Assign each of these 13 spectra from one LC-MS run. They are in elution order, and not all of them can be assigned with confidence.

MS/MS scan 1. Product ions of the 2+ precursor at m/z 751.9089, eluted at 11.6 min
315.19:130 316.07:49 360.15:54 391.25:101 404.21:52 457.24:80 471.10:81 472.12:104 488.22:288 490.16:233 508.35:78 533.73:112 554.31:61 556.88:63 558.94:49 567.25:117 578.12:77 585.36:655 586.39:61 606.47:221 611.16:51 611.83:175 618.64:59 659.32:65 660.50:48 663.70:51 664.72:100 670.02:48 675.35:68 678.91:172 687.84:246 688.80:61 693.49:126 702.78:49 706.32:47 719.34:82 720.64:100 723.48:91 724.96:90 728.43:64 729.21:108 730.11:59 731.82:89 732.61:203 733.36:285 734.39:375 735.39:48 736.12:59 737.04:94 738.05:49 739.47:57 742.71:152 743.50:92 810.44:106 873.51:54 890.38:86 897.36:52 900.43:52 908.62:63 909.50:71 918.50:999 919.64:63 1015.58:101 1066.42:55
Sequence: not identified

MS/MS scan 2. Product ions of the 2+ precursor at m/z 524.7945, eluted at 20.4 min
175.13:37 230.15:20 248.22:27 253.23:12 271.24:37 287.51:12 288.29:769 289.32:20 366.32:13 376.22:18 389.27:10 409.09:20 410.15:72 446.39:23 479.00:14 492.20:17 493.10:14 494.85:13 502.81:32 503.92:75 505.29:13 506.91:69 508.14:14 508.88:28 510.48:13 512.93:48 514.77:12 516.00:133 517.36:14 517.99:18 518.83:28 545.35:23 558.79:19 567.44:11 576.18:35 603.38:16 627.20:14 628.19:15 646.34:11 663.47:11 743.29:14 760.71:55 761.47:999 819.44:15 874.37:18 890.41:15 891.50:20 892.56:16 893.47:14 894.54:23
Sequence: [TMT6plex]-SEVTDLR
ID confidence: more likely than not
Fragment annotation: 175.13 [y1+], 271.24 [y2-NH3+], 288.29 [y2+], 446.39 [b2+], 516.00 [parent-H2O++], 545.35 [b3+], 761.47 [b5+]

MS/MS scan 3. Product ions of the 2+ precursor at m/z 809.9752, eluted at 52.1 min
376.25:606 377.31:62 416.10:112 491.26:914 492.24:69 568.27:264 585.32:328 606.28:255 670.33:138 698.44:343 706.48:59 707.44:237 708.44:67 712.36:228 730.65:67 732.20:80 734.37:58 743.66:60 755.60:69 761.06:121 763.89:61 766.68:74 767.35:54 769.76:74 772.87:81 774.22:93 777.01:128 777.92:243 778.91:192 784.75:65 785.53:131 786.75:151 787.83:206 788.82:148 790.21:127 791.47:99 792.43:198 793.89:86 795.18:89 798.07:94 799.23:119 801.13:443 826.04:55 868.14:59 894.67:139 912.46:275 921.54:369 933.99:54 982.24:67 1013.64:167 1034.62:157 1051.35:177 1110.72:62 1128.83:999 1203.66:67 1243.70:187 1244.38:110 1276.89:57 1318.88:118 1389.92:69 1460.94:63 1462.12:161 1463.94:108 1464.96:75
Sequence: [TMT6plex]-VSGSQIVDIDK[TMT6plex]
ID confidence: less likely
Also possible: [TMT6plex]-VQQLESELSK[TMT6plex] [less likely]; [TMT6plex]-VSGSQIVIDDK[TMT6plex] [less likely]
Fragment annotation (first sequence): 376.25 [y1+], 377.31 [y1+ M+1], 491.26 [y2+], 492.24 [y2+ M+1], 670.33 [b5-H2O+], 801.13 [parent-H2O++], 1110.72 [b9-H2O+], 1128.83 [b9+], 1203.66 [y9+], 1243.70 [b10+]

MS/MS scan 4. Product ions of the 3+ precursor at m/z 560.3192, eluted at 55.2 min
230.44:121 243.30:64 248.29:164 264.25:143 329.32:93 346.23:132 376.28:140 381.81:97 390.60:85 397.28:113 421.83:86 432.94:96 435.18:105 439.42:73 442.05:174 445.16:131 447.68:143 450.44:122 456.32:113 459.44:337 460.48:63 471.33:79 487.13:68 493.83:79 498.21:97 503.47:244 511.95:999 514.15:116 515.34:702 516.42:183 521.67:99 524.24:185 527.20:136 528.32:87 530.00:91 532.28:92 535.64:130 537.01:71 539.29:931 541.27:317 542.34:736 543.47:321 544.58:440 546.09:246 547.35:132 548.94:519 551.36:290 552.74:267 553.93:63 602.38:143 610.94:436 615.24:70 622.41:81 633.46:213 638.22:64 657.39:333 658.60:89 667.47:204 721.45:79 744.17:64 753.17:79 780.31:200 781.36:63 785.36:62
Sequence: unknown

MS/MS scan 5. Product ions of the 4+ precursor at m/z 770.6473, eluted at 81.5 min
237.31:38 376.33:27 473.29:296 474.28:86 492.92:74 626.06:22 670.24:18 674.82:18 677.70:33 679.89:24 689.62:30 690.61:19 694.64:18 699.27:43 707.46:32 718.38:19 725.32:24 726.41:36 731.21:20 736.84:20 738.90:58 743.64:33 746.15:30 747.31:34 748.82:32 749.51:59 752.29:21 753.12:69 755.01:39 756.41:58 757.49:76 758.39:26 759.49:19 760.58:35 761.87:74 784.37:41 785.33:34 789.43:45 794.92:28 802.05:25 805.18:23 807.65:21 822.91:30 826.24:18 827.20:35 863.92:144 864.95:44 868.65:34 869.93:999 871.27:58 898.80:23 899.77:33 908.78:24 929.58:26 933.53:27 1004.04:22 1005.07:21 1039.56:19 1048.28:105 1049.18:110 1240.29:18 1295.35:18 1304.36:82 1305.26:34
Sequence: no reliable match

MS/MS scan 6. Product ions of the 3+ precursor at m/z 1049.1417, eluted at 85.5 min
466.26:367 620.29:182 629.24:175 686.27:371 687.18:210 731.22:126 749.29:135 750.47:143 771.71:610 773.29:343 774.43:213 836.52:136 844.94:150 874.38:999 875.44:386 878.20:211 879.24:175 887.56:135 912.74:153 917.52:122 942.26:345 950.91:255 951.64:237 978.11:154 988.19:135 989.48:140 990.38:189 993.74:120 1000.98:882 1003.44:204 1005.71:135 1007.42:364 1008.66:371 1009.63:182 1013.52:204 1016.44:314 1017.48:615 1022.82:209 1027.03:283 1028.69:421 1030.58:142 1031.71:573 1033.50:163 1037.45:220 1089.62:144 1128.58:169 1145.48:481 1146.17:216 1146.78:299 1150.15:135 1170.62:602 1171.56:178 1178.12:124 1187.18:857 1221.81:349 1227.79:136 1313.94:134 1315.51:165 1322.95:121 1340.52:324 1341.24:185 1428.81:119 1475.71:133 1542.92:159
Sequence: no peptide assigned

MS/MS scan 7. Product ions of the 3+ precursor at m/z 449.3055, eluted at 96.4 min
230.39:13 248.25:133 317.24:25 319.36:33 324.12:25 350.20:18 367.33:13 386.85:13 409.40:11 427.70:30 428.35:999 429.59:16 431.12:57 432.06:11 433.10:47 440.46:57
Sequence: no reliable match

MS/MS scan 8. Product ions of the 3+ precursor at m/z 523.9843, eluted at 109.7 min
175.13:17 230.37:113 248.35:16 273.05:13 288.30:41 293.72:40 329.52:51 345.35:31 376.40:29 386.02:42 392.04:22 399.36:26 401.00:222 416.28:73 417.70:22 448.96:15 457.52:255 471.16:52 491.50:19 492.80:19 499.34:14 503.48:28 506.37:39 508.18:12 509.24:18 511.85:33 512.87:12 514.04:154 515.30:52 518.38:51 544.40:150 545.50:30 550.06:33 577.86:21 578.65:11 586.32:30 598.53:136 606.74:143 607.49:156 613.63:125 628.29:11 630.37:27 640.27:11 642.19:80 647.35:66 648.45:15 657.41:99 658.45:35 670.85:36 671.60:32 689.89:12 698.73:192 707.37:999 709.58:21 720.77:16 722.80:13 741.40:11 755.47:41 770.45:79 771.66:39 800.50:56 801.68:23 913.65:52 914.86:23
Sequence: [TMT6plex]-ARGQGATAGGLLLR
ID confidence: about even
Also possible: [TMT6plex]-RELAERQGLLR [less likely]
Fragment annotation (first sequence): 288.30 [y2+], 401.00 [y8++ or y3+], 514.04 [y4+ or b3+], 642.19 [b4+ or b12++], 698.73 [b13++], 770.45 [b6+], 800.50 [y8+], 801.68 [y8+ M+1]

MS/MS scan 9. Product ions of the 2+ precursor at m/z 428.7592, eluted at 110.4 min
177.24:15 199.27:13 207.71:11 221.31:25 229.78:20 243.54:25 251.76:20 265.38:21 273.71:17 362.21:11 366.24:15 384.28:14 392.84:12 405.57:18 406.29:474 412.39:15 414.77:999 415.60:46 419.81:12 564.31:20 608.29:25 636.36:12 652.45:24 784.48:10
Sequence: unassigned

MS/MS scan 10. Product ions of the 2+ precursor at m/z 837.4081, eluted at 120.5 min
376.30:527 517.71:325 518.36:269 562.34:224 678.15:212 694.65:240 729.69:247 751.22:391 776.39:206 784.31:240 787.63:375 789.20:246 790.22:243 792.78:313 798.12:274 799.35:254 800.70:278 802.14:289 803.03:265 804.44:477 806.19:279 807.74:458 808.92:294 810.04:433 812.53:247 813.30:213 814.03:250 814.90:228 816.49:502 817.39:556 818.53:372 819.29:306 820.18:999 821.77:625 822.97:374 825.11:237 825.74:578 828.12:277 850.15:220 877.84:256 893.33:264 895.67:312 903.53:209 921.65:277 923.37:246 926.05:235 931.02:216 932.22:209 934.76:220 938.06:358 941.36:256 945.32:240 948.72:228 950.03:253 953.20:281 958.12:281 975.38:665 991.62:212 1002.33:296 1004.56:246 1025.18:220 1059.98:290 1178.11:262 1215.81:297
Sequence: no confident match

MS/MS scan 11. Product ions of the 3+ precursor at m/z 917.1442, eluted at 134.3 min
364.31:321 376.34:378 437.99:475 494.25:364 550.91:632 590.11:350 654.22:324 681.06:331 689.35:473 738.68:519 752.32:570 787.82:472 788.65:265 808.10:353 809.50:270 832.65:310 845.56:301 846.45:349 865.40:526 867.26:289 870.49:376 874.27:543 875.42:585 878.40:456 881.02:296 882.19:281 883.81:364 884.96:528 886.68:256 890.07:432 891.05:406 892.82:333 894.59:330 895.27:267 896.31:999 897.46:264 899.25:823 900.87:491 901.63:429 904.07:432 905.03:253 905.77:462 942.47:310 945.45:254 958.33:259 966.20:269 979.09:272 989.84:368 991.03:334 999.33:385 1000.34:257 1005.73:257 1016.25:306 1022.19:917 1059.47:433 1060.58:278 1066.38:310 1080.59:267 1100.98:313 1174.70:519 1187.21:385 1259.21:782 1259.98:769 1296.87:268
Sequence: none found

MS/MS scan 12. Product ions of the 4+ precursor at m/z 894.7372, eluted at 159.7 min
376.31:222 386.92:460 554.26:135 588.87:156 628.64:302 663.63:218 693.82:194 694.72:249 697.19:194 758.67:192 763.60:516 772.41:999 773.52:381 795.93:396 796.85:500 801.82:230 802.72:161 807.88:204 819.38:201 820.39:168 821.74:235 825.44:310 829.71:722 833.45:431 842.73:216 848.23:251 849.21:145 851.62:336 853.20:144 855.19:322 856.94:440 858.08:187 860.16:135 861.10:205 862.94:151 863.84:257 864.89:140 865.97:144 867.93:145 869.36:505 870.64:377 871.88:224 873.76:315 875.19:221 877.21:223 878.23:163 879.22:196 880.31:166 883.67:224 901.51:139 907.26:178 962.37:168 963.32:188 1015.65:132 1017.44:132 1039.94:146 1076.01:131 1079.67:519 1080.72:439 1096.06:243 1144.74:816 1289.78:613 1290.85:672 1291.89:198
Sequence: [TMT6plex]-AYYLEPLPLPPEDEEPPAPTLLEPEK[Acetyl]K[TMT6plex]
ID confidence: highly likely
Share of listed intensity explained: 30%
Species: Homo sapiens
Fragment annotation: 376.31 [y1+], 386.92 [y4++], 663.63 [y9++], 772.41 [y4+], 773.52 [y4+ M+1], 795.93 [y12++], 833.45 [y20+++], 869.36 [b5+], 901.51 [y5+], 1079.67 [b7+], 1080.72 [b7+ M+1], 1096.06 [y17++], 1289.78 [b9+]

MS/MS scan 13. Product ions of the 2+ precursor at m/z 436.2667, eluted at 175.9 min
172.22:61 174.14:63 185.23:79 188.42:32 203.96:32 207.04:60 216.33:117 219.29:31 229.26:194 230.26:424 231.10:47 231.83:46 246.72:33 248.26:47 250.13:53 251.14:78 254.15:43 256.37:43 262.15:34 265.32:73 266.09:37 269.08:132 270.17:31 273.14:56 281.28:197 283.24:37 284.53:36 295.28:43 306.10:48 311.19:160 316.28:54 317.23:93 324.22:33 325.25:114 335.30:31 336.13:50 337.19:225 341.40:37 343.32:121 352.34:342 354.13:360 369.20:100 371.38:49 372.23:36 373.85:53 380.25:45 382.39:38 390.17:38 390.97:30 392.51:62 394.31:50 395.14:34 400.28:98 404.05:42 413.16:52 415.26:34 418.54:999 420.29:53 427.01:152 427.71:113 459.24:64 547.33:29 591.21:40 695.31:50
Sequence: no peptide assigned

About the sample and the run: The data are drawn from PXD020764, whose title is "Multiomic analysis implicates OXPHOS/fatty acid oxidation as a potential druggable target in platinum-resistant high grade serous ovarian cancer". Organism of origin: Homo sapiens. Paired high grade serous ovarian cancer cell lines taken from three patients before and after acquiring platinum resistance were treated with carboplatin (8 and 24 hours) or vehicle, in biological triplicate, and profiled by multiomics to find pathways linked to resistance. These runs are the acetylome of the cell lines, multiplexed as six TMT-10plex groups, each with a pooled bridge channel. Sample conditions: material: cells; health: high grade serous ovarian cancer; extract: acetyl-lysine peptide enrichment (acetylome); multiplexed conditions: cell line pairs (platinum-sensitive and resistant), carboplatin 8 h, 24 h or vehicle, plus bridge channel. Digestion enzyme: trypsin. Peptides were fragmented with CID and the spectra were recorded on Orbitrap Fusion. Expect fragment mass errors of up to 0.5 m/z.